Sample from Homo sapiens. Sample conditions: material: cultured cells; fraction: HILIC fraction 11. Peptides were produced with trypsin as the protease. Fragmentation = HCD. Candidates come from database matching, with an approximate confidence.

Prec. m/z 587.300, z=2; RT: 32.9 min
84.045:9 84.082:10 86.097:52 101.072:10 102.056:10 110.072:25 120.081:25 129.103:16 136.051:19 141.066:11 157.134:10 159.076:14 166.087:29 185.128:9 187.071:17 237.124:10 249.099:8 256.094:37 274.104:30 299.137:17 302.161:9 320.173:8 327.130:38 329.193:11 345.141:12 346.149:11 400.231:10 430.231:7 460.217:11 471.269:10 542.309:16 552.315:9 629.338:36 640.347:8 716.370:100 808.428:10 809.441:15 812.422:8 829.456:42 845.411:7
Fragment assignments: y3 +GPR (329.193) | y4 +A (400.231) | y5 +A (471.269) | y6 +A (542.309) | y7 +S (629.338) | y8 +S (716.370) | y9 +L (829.456) | b2 +AD (187.071) | b3 +S (274.104) | b4 +A (345.141) | b10 (845.411) | y9-NH3 (812.422) | b3-H2O (256.094) | b4-H2O (327.130) | a2 (159.076) | internal-AL-CO (157.134) | internal-AL (185.128) | imm L/I (86.097)
Interpretation: ADSALSSAAAGPR (confident)
Calculated monoisotopic mass: 1172.5786 Da | Matched intensity: 61% | Backbone bonds with an ion: 9 of 12 | Protein match: RNA-binding protein 42 (RBM42, Q9BTD8) | Organism: Homo sapiens | Neutral mass: 1172.585 Da | Order not fixed by the main ion series: A1-D2, G11-R13